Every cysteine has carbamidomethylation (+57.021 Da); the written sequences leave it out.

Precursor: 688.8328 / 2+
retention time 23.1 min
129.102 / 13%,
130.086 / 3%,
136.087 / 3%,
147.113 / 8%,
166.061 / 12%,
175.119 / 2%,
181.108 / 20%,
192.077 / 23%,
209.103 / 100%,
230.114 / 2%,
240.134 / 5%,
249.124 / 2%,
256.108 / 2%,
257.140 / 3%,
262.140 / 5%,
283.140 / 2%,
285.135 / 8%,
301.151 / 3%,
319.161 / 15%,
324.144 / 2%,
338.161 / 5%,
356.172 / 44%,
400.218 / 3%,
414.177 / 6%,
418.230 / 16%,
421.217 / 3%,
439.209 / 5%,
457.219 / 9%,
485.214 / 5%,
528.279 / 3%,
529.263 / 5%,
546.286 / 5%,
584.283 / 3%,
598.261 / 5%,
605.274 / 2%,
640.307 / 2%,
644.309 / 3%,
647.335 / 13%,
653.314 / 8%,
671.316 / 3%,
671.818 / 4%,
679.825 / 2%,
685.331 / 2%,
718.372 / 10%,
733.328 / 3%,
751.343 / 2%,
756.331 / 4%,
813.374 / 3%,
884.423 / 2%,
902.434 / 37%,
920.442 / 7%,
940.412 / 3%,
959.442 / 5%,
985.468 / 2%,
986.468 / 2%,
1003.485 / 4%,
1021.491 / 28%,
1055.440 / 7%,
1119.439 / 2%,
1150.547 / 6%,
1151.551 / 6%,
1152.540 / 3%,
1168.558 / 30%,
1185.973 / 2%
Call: AHFTW(ox)ATQVGDK (90%)
Modified residues: oxidation on W5 | Theoretical neutral mass: 1375.6521 Da | Error: -0.7 ppm | Cleavages seen: 11 of 11 | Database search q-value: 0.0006 | From protein: Hypothetical lipoprotein (Fjoh_4268, A5FBZ6) | Residues: 182-193 | Organism: Flavobacterium johnsoniae
Ions assigned: b2 at 209.103; b3 at 356.172; y8-H2O at 902.434; y10 at 1168.558; y9 at 1021.491; a2 at 181.108; y4 at 418.230; y3 at 319.161; y1-H2O at 129.102; y6 at 647.335; y7 at 718.372; b4 at 457.219; y1 at 147.113; int(HF) at 285.135; y11²⁺ at 653.314; y8 at 920.442; y10-H2O iso1 at 1151.551; y10-H2O at 1150.547; y5 at 546.286; y5-NH3 at 529.263; b3-H2O at 338.161; y2 at 262.140; b8 at 959.442; b4-H2O at 439.209; y9-H2O at 1003.485; int(HF-CO) at 257.140; b7-H2O at 813.374; y1-NH3 at 130.086; y5-H2O at 528.279; y4-H2O at 400.218; y3-H2O at 301.151; y11-H2O²⁺ at 644.309; precursor-H2O²⁺ at 679.825; int(TQ) at 230.114; int(FT) at 249.124

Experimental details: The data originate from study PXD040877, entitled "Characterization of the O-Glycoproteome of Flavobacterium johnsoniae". The biological material was derived from Flavobacterium johnsoniae UW101. Conditions of this sample: strain: UW101; extract: SDS-PAGE gel bands, trypsin digest. Protein cleavage by trypsin. Instrument of acquisition: Orbitrap Fusion Lumos.